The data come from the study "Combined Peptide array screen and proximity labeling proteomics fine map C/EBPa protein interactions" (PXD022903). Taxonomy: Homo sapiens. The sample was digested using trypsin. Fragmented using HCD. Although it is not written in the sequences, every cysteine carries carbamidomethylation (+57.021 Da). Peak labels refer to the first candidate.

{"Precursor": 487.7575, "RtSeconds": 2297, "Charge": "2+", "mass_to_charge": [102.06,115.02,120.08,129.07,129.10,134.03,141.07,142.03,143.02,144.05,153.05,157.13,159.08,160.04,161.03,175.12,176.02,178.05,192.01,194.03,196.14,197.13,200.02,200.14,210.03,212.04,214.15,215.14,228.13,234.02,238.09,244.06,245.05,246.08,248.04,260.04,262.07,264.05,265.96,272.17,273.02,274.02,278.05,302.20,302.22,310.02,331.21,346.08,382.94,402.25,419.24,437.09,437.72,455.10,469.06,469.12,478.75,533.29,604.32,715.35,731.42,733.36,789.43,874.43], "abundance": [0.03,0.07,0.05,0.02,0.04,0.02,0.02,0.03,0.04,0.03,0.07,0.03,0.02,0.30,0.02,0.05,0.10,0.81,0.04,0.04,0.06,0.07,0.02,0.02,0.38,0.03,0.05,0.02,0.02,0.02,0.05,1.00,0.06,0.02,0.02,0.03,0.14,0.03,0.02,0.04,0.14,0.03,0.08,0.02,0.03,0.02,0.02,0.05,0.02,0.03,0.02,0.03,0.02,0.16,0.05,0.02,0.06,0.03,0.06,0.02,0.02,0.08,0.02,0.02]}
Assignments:
y6 733.36
precursor-H2O++ 478.75
y5 604.32
y1 175.12
imm(F) 120.08
a2 214.15
y2 272.17
imm(E) 102.06
y4 533.29
y3 419.24
y6-H2O 715.35
Putative peptide: QIEANFPR - probable
Chemical formula: C43H67N13O13; Intensity explained: 10%; Bonds covered: 6 of 7; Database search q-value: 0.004; Source protein: FAS-associated factor 2 (FAF2, Q96CS3); Protein positions: 402-409; Precursor neutral mass: 973.500 Da; Stretches of unproven order: Q1-I2